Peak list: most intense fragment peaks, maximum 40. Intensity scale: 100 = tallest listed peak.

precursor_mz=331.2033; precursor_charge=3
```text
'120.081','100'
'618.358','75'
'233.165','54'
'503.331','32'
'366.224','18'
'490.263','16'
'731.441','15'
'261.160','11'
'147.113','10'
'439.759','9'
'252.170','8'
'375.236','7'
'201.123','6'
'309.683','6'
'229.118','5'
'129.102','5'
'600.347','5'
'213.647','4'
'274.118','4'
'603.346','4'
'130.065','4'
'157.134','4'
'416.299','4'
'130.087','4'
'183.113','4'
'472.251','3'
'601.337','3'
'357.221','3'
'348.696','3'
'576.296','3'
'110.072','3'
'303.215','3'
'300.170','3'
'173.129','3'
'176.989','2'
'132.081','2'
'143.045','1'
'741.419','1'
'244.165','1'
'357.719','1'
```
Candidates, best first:
1. LFLDSLRK (prob. 0.99)
PTMs: none; Calculated mass: 990.5862 Da; Precursor error: +1.9 ppm; Matched intensity: 86%; Backbone bonds with an ion: 7 of 7; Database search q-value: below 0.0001; Protein match: Neurofibromin (Nf1, Q04690); Protein positions: 298-305; Measured neutral mass: 990.588 Da
Marked peaks: 120.081 [imm F]; 129.102 [y1-H2O]; 130.087 [y1-NH3]; 147.113 [y1]; 173.129 [SL-CO internal]; 183.113 [SL-H2O internal]; 201.123 [SL internal]; 229.118 [LD internal]; 233.165 [a2]; 252.170 [y4++]; 261.160 [b2]; 303.215 [y2]; 309.683 [y5++]; 357.221 [y6-H2O++]; 366.224 [y6++]; 416.299 [y3]; 439.759 [y7++]; 472.251 [DSLR internal]; 503.331 [y4]; 600.347 [y5-H2O]; 601.337 [y5-NH3]; 618.358 [y5]; 731.441 [y6]

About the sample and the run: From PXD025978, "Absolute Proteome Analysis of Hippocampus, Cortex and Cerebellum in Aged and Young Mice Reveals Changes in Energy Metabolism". The sample was taken from Mus musculus. The sample: strain: C57BL/10J; extract: SDS lysate, MED FASP LysC and trypsin digest. The protease used was trypsin. Acquired on Q Exactive HF with HCD.